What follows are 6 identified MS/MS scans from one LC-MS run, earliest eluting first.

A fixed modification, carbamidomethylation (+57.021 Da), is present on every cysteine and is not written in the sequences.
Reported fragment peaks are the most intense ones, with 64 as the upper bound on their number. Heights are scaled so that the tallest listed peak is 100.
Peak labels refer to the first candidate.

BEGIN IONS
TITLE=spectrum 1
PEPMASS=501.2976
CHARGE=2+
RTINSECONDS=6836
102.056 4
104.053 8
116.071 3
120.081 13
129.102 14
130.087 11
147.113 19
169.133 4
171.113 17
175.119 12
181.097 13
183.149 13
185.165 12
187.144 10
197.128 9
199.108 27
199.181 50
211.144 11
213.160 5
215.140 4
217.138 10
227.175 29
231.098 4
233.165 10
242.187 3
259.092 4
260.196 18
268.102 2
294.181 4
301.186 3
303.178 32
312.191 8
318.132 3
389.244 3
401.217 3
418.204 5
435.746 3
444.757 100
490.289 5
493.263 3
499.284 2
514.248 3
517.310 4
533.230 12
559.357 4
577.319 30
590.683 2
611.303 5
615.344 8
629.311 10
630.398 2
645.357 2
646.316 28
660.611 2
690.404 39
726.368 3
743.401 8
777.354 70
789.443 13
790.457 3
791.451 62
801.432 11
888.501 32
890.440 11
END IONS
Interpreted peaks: 147.113 is y1+, 260.196 is y2+, 389.244 is y3+, 490.289 is y4+, 577.319 is y5+, 690.404 is y6+, 791.451 is y7+, 888.501 is y8+, 444.757 is y8++, 211.144 is b2+, 312.191 is b3+, 129.102 is y1-H2O+, 130.087 is y1-NH3+, 242.187 is y2-H2O+, 435.746 is y8-H2O++, 294.181 is b3-H2O+, 183.149 is a2+, 171.113 is int PT-CO, 181.097 is int PT-H2O, 187.144 is int TI-CO, 197.128 is int TI-H2O, 199.108 is int PT, 215.140 is int TI, 231.098 is int TQ[+0.9840], 318.132 is int STQ[+0.9840], 629.311 is int PTISTQ[+0.9840]
ID: IPTISTQ[+0.9840]LK, near certain

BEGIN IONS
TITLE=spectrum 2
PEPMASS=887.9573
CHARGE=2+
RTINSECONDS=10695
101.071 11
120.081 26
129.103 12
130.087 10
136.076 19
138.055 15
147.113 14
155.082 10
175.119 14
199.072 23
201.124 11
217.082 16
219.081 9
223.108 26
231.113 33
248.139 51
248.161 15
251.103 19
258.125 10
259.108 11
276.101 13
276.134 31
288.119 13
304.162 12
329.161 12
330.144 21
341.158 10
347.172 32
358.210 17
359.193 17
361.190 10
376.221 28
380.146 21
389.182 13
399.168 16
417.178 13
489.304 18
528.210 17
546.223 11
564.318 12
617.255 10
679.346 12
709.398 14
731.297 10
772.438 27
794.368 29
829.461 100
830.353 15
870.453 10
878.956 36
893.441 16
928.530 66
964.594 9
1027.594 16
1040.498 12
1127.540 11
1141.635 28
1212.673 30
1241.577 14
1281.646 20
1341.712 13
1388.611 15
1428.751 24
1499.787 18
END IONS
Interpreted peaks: 147.113 is y1+, 248.161 is y2+, 376.221 is y3+, 489.304 is y4+, 772.438 is y6+, 829.461 is y7+, 928.530 is y8+, 1027.594 is y9+, 1141.635 is y10+, 1212.673 is y11+, 1341.712 is y12+, 1428.751 is y13+, 1499.787 is y14+, 276.134 is b2+, 347.172 is b3+, 129.103 is y1-H2O+, 130.087 is y1-NH3+, 358.210 is y3-H2O+, 359.193 is y3-NH3+, 258.125 is b2-H2O+, 259.108 is b2-NH3+, 329.161 is b3-H2O+, 330.144 is b3-NH3+, 417.178 is b4-NH3+, 546.223 is b5-NH3+, 617.255 is b6-NH3+, 731.297 is b7-NH3+, 101.071 is a1+, 248.139 is a2+, 878.956 is prec-H2O++, 155.082 is int GP, 199.072 is int SQ[+0.9840]-H2O, 217.082 is int SQ[+0.9840], 288.119 is int ASQ[+0.9840], 120.081 is Imm-F
ID: QFASQ[+0.9840]ANVVGPWIQTK, near certain

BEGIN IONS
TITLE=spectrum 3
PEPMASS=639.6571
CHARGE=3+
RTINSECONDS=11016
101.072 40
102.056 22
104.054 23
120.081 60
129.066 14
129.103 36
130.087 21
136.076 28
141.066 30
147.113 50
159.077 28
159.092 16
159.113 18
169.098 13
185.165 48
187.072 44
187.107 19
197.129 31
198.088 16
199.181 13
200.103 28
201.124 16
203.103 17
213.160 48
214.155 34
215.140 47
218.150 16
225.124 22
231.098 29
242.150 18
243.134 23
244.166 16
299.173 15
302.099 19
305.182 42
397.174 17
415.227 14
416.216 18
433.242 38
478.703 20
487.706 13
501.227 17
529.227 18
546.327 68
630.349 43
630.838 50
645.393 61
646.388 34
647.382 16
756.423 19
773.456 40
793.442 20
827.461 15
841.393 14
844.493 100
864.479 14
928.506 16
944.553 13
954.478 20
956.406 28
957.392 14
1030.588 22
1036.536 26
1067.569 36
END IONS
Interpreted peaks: 147.113 is y1+, 218.150 is y2+, 305.182 is y3+, 433.242 is y4+, 546.327 is y5+, 645.393 is y6+, 773.456 is y7+, 844.493 is y8+, 1030.588 is y10+, 187.072 is b2+, 302.099 is b3+, 529.227 is b6+, 129.103 is y1-H2O+, 130.087 is y1-NH3+, 201.124 is y2-NH3+, 415.227 is y4-H2O+, 416.216 is y4-NH3+, 756.423 is y7-NH3+, 827.461 is y8-NH3+, 956.406 is b10-H2O+, 159.077 is a2+, 299.173 is int VAQ, 101.072 is Imm-Q, 102.056 is Imm-E
ID: ADDGGLTEQSVAQVLQSAK, near certain

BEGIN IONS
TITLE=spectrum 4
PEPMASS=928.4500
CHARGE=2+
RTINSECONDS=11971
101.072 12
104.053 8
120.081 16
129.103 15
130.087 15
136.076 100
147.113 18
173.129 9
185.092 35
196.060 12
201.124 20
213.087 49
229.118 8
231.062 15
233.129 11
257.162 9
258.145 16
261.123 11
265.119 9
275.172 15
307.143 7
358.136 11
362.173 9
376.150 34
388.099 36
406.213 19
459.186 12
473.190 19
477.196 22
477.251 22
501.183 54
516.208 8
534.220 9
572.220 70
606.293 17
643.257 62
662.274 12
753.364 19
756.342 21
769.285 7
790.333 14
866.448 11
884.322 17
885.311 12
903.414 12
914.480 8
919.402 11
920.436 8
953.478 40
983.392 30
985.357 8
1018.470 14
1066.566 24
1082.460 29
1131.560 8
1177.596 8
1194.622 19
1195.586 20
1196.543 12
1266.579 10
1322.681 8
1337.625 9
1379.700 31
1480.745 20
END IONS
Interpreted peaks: 147.113 is y1+, 275.172 is y2+, 406.213 is y3+, 477.251 is y4+, 606.293 is y5+, 753.364 is y6+, 866.448 is y7+, 953.478 is y8+, 1066.566 is y9+, 1194.622 is y10+, 1322.681 is y11+, 1379.700 is y12+, 1480.745 is y13+, 213.087 is b2+, 376.150 is b3+, 477.196 is b4+, 534.220 is b5+, 662.274 is b6+, 790.333 is b7+, 903.414 is b8+, 129.103 is y1-H2O+, 130.087 is y1-NH3+, 257.162 is y2-H2O+, 258.145 is y2-NH3+, 1177.596 is y10-NH3+, 459.186 is b4-H2O+, 516.208 is b5-H2O+, 185.092 is a2+, 173.129 is int IS-CO, 201.124 is int IS, 233.129 is int PY-CO, 261.123 is int PY, 265.119 is int YT, 362.173 is int PYT, 101.072 is Imm-Q, 104.053 is Imm-M, 120.081 is Imm-F, 136.076 is Imm-Y
ID: DPYTGQQISLFQ[+0.9840]AMQK, near certain

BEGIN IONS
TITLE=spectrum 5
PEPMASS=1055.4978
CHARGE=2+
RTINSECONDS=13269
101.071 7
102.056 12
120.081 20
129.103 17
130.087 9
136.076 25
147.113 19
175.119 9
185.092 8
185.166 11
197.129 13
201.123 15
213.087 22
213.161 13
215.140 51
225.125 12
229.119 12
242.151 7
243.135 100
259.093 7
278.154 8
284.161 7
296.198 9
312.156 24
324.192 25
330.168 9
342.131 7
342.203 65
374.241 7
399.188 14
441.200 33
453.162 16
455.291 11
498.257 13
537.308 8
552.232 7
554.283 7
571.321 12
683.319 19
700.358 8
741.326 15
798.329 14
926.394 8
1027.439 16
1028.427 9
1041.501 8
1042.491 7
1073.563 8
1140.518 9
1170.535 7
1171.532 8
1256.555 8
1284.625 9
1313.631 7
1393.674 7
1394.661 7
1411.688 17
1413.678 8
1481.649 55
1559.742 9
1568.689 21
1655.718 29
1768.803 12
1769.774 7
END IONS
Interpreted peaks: 147.113 is y1+, 278.154 is y2+, 683.319 is y5+, 798.329 is y6+, 926.394 is y7+, 1027.439 is y8+, 1140.518 is y9+, 1481.649 is y12+, 741.326 is y12++, 1568.689 is y13+, 1655.718 is y14+, 1768.803 is y15+, 243.135 is b2+, 342.203 is b3+, 455.291 is b4+, 129.103 is y1-H2O+, 130.087 is y1-NH3+, 225.125 is b2-H2O+, 324.192 is b3-H2O+, 102.056 is a1+, 215.140 is a2+, 185.092 is int SP, 185.166 is int LV-CO, 201.123 is int LS, 213.161 is int LV, 229.119 is int DL, 259.093 is int EE, 312.156 is int DLT-H2O, 330.168 is int DLT, 342.131 is int PED, 101.071 is Imm-Q, 120.081 is Imm-F
ID: ELVLSSPEDLTQDFEEMK, near certain

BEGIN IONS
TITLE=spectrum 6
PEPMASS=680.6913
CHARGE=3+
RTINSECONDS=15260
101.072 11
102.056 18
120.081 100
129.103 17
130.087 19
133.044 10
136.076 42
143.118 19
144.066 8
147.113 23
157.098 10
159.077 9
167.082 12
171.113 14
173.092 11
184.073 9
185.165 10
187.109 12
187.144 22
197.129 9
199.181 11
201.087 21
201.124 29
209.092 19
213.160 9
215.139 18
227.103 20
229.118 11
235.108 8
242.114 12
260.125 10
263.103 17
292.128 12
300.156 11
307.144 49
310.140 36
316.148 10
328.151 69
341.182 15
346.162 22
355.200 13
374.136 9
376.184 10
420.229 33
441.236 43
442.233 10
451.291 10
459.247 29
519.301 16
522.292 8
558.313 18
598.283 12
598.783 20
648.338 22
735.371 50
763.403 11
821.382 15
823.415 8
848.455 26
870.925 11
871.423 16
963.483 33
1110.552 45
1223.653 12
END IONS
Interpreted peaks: 147.113 is y1+, 307.144 is y2+, 420.229 is y3+, 519.301 is y4+, 648.338 is y5+, 735.371 is y6+, 848.455 is y7+, 963.483 is y8+, 1110.552 is y9+, 144.066 is b1+, 346.162 is b3+, 459.247 is b4+, 558.313 is b5+, 129.103 is y1-H2O+, 130.087 is y1-NH3+, 227.103 is b2-H2O+, 328.151 is b3-H2O+, 441.236 is b4-H2O+, 159.077 is int SA, 173.092 is int AT, 185.165 is int LV-CO, 187.109 is int VS, 187.144 is int TL-CO, 197.129 is int TL-H2O, 201.124 is int LS, 213.160 is int LV, 215.139 is int TL, 229.118 is int DL, 235.108 is int FD-CO, 242.114 is int SAT-H2O, 260.125 is int SAT, 263.103 is int FD, 316.148 is int DLS, 102.056 is Imm-E, 120.081 is Imm-F, 133.044 is Imm-C(cam)
ID: [+42.0106]-TTTLVSATIFDLSEVLCK, near certain

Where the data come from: Sampled organism(s): Homo sapiens. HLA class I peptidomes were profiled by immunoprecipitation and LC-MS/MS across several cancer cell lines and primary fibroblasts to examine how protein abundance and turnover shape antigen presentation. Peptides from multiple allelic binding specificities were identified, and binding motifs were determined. Conditions of this sample: material: cells; extract: HLA class I bound peptides (immunoprecipitation); fraction: SCX fraction 1. The fragments were produced by HCD.